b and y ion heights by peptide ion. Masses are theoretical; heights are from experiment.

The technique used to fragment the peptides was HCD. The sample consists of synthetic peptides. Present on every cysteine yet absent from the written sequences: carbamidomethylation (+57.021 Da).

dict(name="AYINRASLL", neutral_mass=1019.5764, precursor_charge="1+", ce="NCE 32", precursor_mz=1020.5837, mz_values=[949.547, 889.489, 786.483, 776.405, 689.373, 673.399, 618.336, 559.356, 462.235, 348.192, 235.108], intensity_values=[3, 65, 12, 24, 23, 15, 100, 19, 14, 26, 52], ion=["y8", "b8", "y7", "b7", "b6", "y6", "b5", "y5", "b4", "b3", "b2"])

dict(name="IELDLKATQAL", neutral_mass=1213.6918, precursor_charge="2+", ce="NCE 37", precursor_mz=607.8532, mz_values=[1101.615, 1083.604, 972.572, 884.509, 859.488, 783.461, 744.461, 631.377, 584.329, 551.311, 506.787, 471.245, 442.758, 356.218, 331.198, 243.134, 203.139, 132.102], intensity_values=[7, 2, 16, 4, 19, 6, 14, 17, 4, 18, 4, 18, 7, 4, 3, 100, 24, 35], ion=["y10", "b10", "y9", "b8", "y8", "b7", "y7", "y6", "b5", "y10^2", "b9^2", "b4", "b8^2", "b3", "y3", "b2", "y2", "y1"])

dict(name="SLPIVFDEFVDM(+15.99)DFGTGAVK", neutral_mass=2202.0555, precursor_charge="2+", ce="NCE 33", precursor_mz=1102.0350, mz_values=[1792.810, 1728.783, 1693.741, 1546.673, 1431.646, 1302.604, 1155.535, 1056.467, 1001.977, 941.440, 901.467, 794.404, 657.397, 532.309, 510.329, 475.287, 411.260, 374.240, 317.218, 298.176, 246.181, 201.123, 147.113], intensity_values=[14, 13, 41, 35, 26, 48, 62, 91, 21, 41, 3, 35, 3, 55, 23, 24, 56, 40, 11, 100, 19, 24, 21], ion=["y16", "b15", "y15", "y14", "y13", "y12", "y11", "y10", "y18^2", "y9", "b8", "y8", "b6", "y6", "b5", "y5", "b4", "y4", "y3", "b3", "y2", "b2", "y1"])

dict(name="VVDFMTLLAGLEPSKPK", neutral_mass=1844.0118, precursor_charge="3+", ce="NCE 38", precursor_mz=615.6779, mz_values=[1253.746, 1152.699, 1039.615, 926.531, 855.493, 798.472, 685.388, 556.345, 372.261, 314.171, 278.676, 244.166, 199.144, 147.113], intensity_values=[16, 13, 48, 77, 62, 12, 20, 100, 13, 16, 7, 35, 39, 8], ion=["y12", "y11", "y10", "y9", "y8", "y7", "y6", "y5", "y3", "b3", "y5^2", "y2", "b2", "y1"])

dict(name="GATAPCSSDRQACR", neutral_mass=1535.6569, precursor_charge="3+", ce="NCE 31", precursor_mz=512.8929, mz_values=[704.806, 690.346, 654.283, 618.764, 570.238, 534.245, 490.222, 446.706, 345.677, 301.151, 230.114, 175.119, 129.066], intensity_values=[17, 1, 17, 100, 6, 1, 3, 1, 3, 1, 5, 1, 2], ion=["y12^2", "y5", "y11^2", "y10^2", "y9^2", "y4", "y8^2", "y7^2", "y5^2", "b4", "b3", "y1", "b2"])

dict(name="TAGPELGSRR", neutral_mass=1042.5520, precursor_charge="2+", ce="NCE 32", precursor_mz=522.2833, mz_values=[871.474, 869.448, 814.453, 717.400, 588.358, 475.274, 471.759, 456.209, 436.241, 407.730, 294.682, 230.114, 175.119, 173.092], intensity_values=[9, 14, 5, 3, 17, 9, 26, 5, 100, 34, 19, 5, 38, 19], ion=["y8", "b9", "y7", "y6", "y5", "y4", "y9^2", "b5", "y8^2", "y7^2", "y5^2", "b3", "y1", "b2"])

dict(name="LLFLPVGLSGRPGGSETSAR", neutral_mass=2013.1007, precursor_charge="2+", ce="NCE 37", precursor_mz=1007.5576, mz_values=[1580.880, 1527.787, 1153.709, 894.474, 861.406, 820.939, 764.397, 666.337, 487.328, 434.236, 374.244, 227.175, 175.119], intensity_values=[7, 9, 8, 9, 43, 10, 24, 6, 5, 15, 58, 100, 35], ion=["b16", "y16", "b11", "y18^2", "y9", "y17^2", "y16^2", "y14^2", "b4", "y4", "b3", "b2", "y1"])

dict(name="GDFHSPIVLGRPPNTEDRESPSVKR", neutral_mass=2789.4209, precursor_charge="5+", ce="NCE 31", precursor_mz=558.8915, mz_values=[853.420, 806.408, 778.756, 754.352, 749.745, 735.694, 717.394, 709.355, 679.699, 652.334, 646.677, 608.982, 601.810, 590.317, 586.367, 544.215, 537.941, 537.289, 489.314, 479.775, 457.183, 427.214, 402.282, 377.680, 358.528, 321.138, 303.214, 293.687, 201.645, 175.119, 173.056], intensity_values=[6, 5, 2, 19, 4, 3, 7, 2, 77, 3, 100, 54, 2, 2, 1, 9, 4, 7, 3, 3, 4, 2, 3, 3, 3, 5, 3, 1, 1, 8, 2], ion=["b8", "y14^2", "y21^3", "b7", "y20^3", "b20^3", "y19^3", "y12^2", "y18^3", "y11^2", "y17^3", "y16^3", "y10^2", "b11^2", "y5", "b5", "y14^3", "y9^2", "y4", "y8^2", "b4", "b8^2", "y3", "b7^2", "y9^3", "b6^2", "y2", "y5^2", "y3^2", "y1", "b2"])

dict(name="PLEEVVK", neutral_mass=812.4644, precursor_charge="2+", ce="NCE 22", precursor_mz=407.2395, mz_values=[716.419, 667.366, 603.335, 568.298, 474.292, 469.229, 345.250, 340.187, 246.181, 211.144, 147.113], intensity_values=[81, 13, 100, 31, 9, 14, 6, 10, 10, 36, 32], ion=["y6", "b6", "y5", "b5", "y4", "b4", "y3", "b3", "y2", "b2", "y1"])

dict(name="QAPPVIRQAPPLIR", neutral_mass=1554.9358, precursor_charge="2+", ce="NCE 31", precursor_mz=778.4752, mz_values=[1381.831, 1268.747, 961.558, 794.488, 714.446, 678.927, 666.430, 595.393, 532.340, 200.103, 175.119], intensity_values=[36, 7, 19, 19, 19, 98, 7, 33, 7, 18, 100], ion=["b13", "b12", "b9", "y7", "y13^2", "y12^2", "y6", "y5", "y9^2", "b2", "y1"])

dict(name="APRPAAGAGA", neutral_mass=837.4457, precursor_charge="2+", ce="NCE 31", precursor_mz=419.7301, mz_values=[767.416, 749.405, 692.384, 670.363, 621.347, 564.325, 493.288, 375.206, 346.696, 325.198, 311.177, 282.666, 218.114, 169.097, 147.076], intensity_values=[7, 24, 47, 4, 100, 15, 12, 3, 9, 9, 12, 3, 5, 3, 72], ion=["y9", "b9", "b8", "y8", "b7", "b6", "b5", "b9^2", "b8^2", "b3", "b7^2", "b6^2", "y3", "b2", "y2"])

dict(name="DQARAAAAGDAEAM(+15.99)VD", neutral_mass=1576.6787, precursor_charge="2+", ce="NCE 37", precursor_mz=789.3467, mz_values=[1198.545, 1127.508, 998.465, 927.428, 812.401, 755.379, 684.342, 613.305, 564.257, 499.736, 471.231, 464.218, 380.149, 378.193, 315.130, 244.093, 233.113], intensity_values=[19, 57, 46, 100, 14, 35, 54, 15, 17, 17, 16, 53, 11, 9, 11, 25, 18], ion=["b13", "b12", "b11", "b10", "b9", "b8", "b7", "b6", "b12^2", "b11^2", "b4", "b10^2", "y3", "b8^2", "b3", "b2", "y2"])

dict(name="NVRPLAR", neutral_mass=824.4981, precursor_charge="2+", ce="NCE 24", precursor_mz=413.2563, mz_values=[651.394, 580.357, 456.293, 370.220, 356.235, 306.701, 246.156, 228.650, 214.119, 175.119], intensity_values=[88, 15, 100, 39, 9, 5, 6, 7, 28, 87], ion=["b6", "b5", "y4", "b3", "y6^2", "y5^2", "y2", "y4^2", "b2", "y1"])

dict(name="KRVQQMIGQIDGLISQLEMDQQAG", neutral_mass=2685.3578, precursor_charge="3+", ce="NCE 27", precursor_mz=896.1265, mz_values=[1270.652, 1206.622, 1142.593, 1085.080, 1019.559, 955.038, 898.496, 884.513, 834.467, 790.951, 734.409, 677.867, 649.356, 640.389, 591.842, 535.300, 442.760, 403.194, 275.135, 147.076], intensity_values=[13, 33, 52, 39, 100, 50, 39, 16, 18, 77, 79, 15, 26, 14, 32, 32, 17, 7, 18, 24], ion=["b22^2", "b21^2", "b20^2", "b19^2", "b18^2", "b17^2", "b16^2", "b7", "b15^2", "b14^2", "b13^2", "b12^2", "b11^2", "b5", "b10^2", "b9^2", "b7^2", "y4", "y3", "y2"])